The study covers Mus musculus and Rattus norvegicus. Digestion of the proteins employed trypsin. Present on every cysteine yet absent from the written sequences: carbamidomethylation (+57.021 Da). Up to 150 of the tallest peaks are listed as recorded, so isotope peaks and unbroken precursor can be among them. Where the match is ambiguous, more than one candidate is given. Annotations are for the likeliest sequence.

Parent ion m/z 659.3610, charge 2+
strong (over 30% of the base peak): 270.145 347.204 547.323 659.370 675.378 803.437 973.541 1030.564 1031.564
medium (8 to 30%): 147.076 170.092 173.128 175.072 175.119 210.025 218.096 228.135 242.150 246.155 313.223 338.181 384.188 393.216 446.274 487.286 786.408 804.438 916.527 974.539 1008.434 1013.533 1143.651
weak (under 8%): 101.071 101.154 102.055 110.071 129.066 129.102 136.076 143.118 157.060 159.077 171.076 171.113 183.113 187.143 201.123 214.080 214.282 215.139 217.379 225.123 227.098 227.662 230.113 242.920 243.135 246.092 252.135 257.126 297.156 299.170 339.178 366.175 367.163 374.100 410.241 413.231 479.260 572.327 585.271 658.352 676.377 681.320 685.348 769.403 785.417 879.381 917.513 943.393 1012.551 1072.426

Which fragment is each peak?
101.071  immonium Q
143.118  int. LG-CO
147.076  a2
157.060  b2-H2O
171.113  int. LG
173.128  int. SL-CO
175.072  b2
175.119  y1
183.113  int. SL-H2O
201.123  int. SL
228.135  int. LGG
230.113  int. QT
242.150  int. LQ
246.155  y2
257.126  int. QQ
270.145  b3-H2O
299.170  int. GLQ
347.204  y3
384.188  b5-H2O
393.216  y7-H2O²⁺
446.274  y4
547.323  y5
572.327  y11²⁺
675.378  y6
676.377  y6 13C
786.408  y7-NH3
803.437  y7
804.438  y7 13C
916.527  y8
973.541  y9
974.539  y9 13C
1012.551  y10-H2O
1013.533  y10-NH3
1030.564  y10
1031.564  y10 13C
1143.651  y11

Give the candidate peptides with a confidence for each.
1. SSLGGLQQTVTAR, 0.99

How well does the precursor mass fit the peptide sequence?
The computed m/z is 659.3597; the error is therefore +2.0 ppm.

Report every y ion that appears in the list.
y1, y2, y3, y4, y5, y6, y7, y8, y9, y10 and y11.

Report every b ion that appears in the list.
b2.

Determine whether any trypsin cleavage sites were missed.
It has none.